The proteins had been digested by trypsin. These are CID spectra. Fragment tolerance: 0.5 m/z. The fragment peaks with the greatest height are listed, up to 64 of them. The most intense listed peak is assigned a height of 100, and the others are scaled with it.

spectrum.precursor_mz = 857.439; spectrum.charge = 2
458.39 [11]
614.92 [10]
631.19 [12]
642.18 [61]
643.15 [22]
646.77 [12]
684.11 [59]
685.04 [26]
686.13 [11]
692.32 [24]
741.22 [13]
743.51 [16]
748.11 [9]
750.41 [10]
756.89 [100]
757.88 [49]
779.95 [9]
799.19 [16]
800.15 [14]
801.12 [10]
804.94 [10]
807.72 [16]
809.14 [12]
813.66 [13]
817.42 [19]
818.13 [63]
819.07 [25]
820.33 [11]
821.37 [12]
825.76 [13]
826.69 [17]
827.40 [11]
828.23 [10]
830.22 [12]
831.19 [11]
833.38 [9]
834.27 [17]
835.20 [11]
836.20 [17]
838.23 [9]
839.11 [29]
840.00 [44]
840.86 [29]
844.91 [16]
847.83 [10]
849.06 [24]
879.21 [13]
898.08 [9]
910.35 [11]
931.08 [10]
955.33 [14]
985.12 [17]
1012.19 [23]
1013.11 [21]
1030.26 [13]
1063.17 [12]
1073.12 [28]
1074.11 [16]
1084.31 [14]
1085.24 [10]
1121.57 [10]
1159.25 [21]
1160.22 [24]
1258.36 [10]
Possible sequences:
1) VGGEIVFGGVDPQHFR, 90%
Modifications: none | Formula: C78H116N22O22 | Intensity explained: 18% | Cleavages seen: 7 of 15 | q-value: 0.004 | Neutral mass: 1712.863 Da | Order not fixed by the main ion series: G2-I5, F7-G8, P12-R16
Ions assigned: 684.11 (y(5)); 799.19 (y(6)); 898.08 (y(7)); 955.33 (y(8)); 1159.25 (y(10)); 1258.36 (y(11)); 807.72 (y(15)^2); 1030.26 (b(11)); 741.22 (b(8)-H2O); 1012.19 (y(9) or b(11)-H2O); 685.04 (y(5) iso1)